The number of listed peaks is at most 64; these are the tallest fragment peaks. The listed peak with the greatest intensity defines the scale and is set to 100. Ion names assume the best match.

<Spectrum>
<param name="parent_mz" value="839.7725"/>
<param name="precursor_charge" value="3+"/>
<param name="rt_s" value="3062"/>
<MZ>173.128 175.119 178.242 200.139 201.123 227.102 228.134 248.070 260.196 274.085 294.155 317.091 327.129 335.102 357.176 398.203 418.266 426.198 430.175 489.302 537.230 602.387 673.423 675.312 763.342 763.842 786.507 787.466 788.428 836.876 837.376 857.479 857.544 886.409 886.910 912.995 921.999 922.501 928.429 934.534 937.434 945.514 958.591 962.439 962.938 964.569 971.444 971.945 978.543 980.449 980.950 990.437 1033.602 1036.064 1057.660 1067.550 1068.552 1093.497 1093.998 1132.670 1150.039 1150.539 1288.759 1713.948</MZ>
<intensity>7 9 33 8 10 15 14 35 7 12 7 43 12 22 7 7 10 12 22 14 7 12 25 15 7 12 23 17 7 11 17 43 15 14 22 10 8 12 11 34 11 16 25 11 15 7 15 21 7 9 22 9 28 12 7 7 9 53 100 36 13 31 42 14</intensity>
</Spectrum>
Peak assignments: 260.196 = y2, 787.466 = y7, 934.534 = y8, 1033.602 = y9, 1132.670 = y10, 1288.759 = y12, 1713.948 = y16, 857.479 = y16^2, 921.999 = y17^2, 978.543 = y18^2, 248.070 = b2, 335.102 = b3, 675.312 = b6, 912.995 = y17-H2O^2, 317.091 = b3-H2O, 430.175 = b4-H2O, 327.129 = internal PDN, 357.176 = internal NLE, 426.198 = internal PDNV, 922.501 = y17^2 isotope
Top hit: [Carbamyl]-GM[Oxidation]SLNLEPDNVGVVVFGNDKLIK
Probability: 0.90
Next best: none
Modified residues: carbamylation on the N-terminus and oxidation on M2
Molecular formula: C110H181N29O36S
Bond coverage: 11 of 22
Observed mass: 2516.296 Da
Residues whose order the peaks leave open: G1-M2, L4-N5, P8-V11, G12-V13, G17-L21, I22-K23

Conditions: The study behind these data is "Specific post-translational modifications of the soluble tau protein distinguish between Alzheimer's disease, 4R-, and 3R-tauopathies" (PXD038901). The biological source of the sample is Homo sapiens. Conditions of this sample: material: post mortem brain cortex. For digestion, trypsin was used. The instrument in this experiment was Orbitrap Fusion Lumos; ions were fragmented by HCD.